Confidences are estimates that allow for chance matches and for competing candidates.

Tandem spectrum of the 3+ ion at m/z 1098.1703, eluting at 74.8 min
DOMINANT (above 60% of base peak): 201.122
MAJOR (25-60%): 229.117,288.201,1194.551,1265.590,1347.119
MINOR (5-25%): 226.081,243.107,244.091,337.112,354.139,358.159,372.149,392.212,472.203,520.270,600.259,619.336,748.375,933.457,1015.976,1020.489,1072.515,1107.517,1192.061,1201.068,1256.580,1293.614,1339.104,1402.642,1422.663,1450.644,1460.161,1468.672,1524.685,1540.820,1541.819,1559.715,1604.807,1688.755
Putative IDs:
1. DIENQYET[Formyl]QITQIEHEVSSSGQEVQSSAK [0.85]
Mass error: -3.8 ppm
Matched intensity: 83%
Bonds covered: 20 of 28
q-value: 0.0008
Protein match: Keratin, type I cytoskeletal 9 (KRT9, P35527)
Protein positions: 340-368
Species: Homo sapiens
Observed mass: 3291.489 Da
Peak labels:
a2 201.12
int(EN-18) 226.08
b2 229.12
int(NQ) 243.11
int(EN) 244.09
int(ENQ-18) 354.14
b3 358.16
int(ENQ) 372.15
y4 392.21
b4 472.20
y5 520.27
b5 600.26
y6 619.34
y7 748.38
y9 933.46
y19^2 1015.98
y10 1020.49
y20^2 1072.52
y11 1107.52
y22-18^2 1192.06
y12 1194.55
y22^2 1201.07
y23-18^2 1256.58
y23^2 1265.59
y13 1293.61
y24^2 1347.12
y25-17^2 1402.64
y14 1422.66
y15 1559.72
y16 1688.76

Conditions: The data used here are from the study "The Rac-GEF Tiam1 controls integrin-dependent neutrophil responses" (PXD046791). This one is from Mus musculus. Conditions of this sample: material: neutrophils; treatment: fMLP; bait GST-Rac1-G15A; extract: GST-Rac1-G15A pull-down, high-pH reversed-phase fractions. For digestion, trypsin was used. Spectra from Orbitrap Fusion Lumos, fragmentation method HCD.